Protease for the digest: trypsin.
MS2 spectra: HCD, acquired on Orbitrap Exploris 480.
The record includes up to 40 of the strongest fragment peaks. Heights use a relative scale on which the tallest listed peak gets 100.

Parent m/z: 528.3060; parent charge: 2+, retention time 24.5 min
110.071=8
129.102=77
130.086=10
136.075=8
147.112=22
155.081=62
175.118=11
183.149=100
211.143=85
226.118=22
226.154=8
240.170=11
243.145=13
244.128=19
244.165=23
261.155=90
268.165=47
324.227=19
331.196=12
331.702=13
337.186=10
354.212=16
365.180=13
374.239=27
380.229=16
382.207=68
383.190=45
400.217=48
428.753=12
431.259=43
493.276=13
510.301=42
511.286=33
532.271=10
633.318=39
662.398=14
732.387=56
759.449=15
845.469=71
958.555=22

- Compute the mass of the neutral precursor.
  Mass (neutral) 1054.597 Da, computed as (m/z − 1.00728) × 2.

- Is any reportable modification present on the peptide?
  Nope.

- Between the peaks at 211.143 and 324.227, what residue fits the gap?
  The step is 113.084; leucine or isoleucine (L/I) has residue mass 113.084 and matches it.

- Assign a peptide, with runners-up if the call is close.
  {"PLIVTSNSPK": "near certain"}

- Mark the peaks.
  y1	147.112
y2	244.165
y3	331.196
y5	532.271
y6	633.318
y7	732.387
y8	845.469
y9	958.555
b2	211.143
b3	324.227
y1-H2O	129.102
y1-NH3	130.086
y2-H2O	226.154
a2	183.149

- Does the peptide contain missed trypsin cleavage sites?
  Zero missed sites.